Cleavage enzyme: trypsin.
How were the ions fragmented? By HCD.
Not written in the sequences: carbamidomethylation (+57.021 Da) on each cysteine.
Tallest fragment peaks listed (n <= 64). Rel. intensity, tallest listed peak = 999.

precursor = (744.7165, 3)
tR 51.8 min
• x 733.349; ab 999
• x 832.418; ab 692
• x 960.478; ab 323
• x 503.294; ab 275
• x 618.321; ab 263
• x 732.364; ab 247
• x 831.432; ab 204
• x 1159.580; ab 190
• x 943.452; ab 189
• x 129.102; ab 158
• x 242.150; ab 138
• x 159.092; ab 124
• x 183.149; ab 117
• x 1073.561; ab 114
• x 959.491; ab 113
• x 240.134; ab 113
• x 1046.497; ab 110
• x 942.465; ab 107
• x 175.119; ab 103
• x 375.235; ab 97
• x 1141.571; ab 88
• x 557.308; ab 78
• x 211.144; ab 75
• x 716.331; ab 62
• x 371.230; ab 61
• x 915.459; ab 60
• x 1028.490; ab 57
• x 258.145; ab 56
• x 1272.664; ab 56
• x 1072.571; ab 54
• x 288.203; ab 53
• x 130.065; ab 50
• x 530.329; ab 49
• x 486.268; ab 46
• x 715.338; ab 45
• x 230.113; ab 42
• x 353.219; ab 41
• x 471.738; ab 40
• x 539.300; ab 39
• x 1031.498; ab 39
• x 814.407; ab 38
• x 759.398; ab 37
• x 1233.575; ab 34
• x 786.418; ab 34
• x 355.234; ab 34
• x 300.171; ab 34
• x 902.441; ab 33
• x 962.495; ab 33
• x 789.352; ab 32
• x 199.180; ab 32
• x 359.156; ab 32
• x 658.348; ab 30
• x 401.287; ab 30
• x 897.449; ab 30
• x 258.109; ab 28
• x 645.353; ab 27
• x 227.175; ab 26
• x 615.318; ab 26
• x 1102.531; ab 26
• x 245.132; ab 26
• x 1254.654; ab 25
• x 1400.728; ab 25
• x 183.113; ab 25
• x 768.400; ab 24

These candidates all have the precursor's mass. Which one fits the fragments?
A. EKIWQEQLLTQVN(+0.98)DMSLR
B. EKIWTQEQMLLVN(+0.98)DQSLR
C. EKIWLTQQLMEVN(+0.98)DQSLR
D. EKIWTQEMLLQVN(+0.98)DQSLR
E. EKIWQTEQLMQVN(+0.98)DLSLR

Final answer: D, EKIWTQEMLLQVN(+0.98)DQSLR.

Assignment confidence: strong
Interpreted peaks:
  733.349 y6
  832.418 y7
  960.478 y8
  503.294 y4
  618.321 y5
  1159.580 b9
  943.452 y8-NH3
  242.150 internal-LQ
  159.092 imm(W)
  1073.561 y9
  240.134 b2-H2O
  1046.497 b8
  942.465 y8-H2O
  175.119 y1
  375.235 y3
  1141.571 b9-H2O
  557.308 b4
  371.230 b3
  915.459 b7
  1028.490 b8-H2O
  258.145 b2
  1272.664 b10
  288.203 y2
  486.268 y4-NH3
  715.338 y6-H2O
  230.113 internal-TQ
  353.219 b3-H2O
  471.738 y8-H2O^2
  539.300 b4-H2O
  814.407 y7-H2O
  786.418 b6
  355.234 internal-LLQ
  300.171 internal-IW
  199.180 internal-LL-CO
  359.156 internal-TQE
  897.449 b7-H2O
  258.109 internal-QE
  227.175 internal-LL
  245.132 internal-ML
  1254.654 b10-H2O
  1400.728 b11
  768.400 b6-H2O